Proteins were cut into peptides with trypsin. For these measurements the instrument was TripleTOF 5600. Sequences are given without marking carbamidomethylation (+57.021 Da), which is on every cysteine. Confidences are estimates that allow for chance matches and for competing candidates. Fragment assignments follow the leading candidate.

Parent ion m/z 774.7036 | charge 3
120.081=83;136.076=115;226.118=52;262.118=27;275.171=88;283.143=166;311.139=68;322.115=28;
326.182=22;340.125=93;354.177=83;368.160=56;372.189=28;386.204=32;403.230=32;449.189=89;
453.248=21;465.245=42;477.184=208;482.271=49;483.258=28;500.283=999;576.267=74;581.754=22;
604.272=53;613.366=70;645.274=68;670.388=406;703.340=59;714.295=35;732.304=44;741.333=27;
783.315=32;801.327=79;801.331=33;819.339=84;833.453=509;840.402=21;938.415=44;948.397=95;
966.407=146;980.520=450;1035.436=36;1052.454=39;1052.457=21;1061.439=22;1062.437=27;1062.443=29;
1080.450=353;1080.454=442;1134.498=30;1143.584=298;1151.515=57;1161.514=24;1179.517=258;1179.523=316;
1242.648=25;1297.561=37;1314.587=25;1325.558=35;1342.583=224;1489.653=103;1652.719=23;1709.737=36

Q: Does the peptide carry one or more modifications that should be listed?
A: The answer is no.

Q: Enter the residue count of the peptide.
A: It has 21 residues.

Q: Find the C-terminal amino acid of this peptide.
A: Lysine (K)

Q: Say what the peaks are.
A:
y3: 275.17
y4: 403.23
y5: 500.28
y6: 613.37
y7: 670.39
y8: 833.45
y9: 980.52
y10: 1143.58
y11: 1242.65
b3: 340.13
b4: 477.18
b6: 645.27
b7: 732.30
b8: 819.34
b9: 966.41
b10: 1080.45
b11: 1179.52
b12: 1342.58
b13: 1489.65
b14: 1652.72
b15: 1709.74
y4-NH3: 386.20
y5-NH3: 483.26
b3-H2O: 322.12
b7-H2O: 714.30
b8-H2O: 801.33
b9-H2O: 948.40
b10-H2O: 1062.44
b11-H2O: 1161.51
b11-NH3²⁺: 581.75
b12-NH3: 1325.56
a4: 449.19
a9: 938.42
a10: 1052.45
a11: 1151.52
a12: 1314.59
internal-PQ: 226.12
internal-FN: 262.12
internal-PQG: 283.14
internal-YF: 311.14
internal-PQGA: 354.18
internal-FYG: 368.16
internal-PASSFN: 604.27
F immonium: 120.08
Y immonium: 136.08

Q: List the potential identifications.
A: DSHHPASSFNVYFYGIPQGAK [almost certain]

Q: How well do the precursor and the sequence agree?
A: The computed m/z is 774.7028; the error is therefore +1.1 ppm.

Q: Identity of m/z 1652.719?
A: The ion b14 gives the peak at m/z 1652.719; it corresponds to the first 14 residues (DSHHPASSFNVYFY), charge 1+.

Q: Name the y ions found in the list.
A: y3, y4, y5, y6, y7, y8, y9, y10 and y11.